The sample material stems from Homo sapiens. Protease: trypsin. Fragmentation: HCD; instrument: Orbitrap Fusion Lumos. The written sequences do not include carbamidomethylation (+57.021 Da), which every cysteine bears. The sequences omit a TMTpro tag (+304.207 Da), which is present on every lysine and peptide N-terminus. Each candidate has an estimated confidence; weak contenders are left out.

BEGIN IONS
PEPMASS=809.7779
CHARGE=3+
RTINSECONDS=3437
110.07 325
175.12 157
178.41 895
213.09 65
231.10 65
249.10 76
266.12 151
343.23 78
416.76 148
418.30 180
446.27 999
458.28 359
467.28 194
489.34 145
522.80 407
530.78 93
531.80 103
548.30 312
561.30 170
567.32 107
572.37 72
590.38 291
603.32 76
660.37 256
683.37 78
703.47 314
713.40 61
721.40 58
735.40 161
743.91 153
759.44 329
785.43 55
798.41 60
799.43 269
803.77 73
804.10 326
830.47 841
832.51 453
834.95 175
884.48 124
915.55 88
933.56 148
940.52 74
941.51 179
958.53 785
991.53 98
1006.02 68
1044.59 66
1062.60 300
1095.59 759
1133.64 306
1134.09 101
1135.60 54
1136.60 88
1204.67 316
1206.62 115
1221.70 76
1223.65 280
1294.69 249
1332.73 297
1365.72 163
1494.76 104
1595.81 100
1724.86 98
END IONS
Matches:
1. LATLETEAAQHQAVVDGLTR - near certain, 99%
Modified residues: only the fixed ones | Chemical formula: C98[13C]7H176N28[15N]2O35 | Theoretical neutral mass: 2426.3090 Da | Matched intensity: 78% | Backbone bonds with an ion: 17 of 19 | Protein match: Protein phosphatase 1 regulatory subunit 21 (PPP1R21, Q6ZMI0) | Position in protein: 144-163 | Organism: Homo sapiens | Observed mass: 2426.312 Da | Order not fixed by the main ion series: G17-T19
Interpreted peaks: 110.07 immonium H; 175.12 y1; 213.09 internal-ET-H2O; 231.10 internal-ET; 266.12 internal-QH; 418.30 b1; 446.27 y4; 489.34 b2; 548.30 y10++; 561.30 y5; 572.37 b3-H2O; 590.38 b3; 603.32 y11-H2O++; 660.37 y6; 683.37 y13++; 703.47 b4; 735.40 b11++; 759.44 y7; 798.41 y15++; 799.43 b12++; 803.77 p-H2O+++; 804.10 p-NH3+++; 830.47 y8; 832.51 b5; 834.95 b13++; 884.48 b14++; 915.55 b6-H2O; 933.56 b6; 940.52 y9-H2O; 941.51 y9-NH3; 958.53 y9; 991.53 b16++; 1044.59 b7-H2O; 1062.60 b7; 1095.59 y10; 1133.64 b8; 1204.67 b9; 1206.62 y11-NH3; 1223.65 y11; 1294.69 y12; 1332.73 b10; 1365.72 y13; 1494.76 y14; 1595.81 y15; 1724.86 y16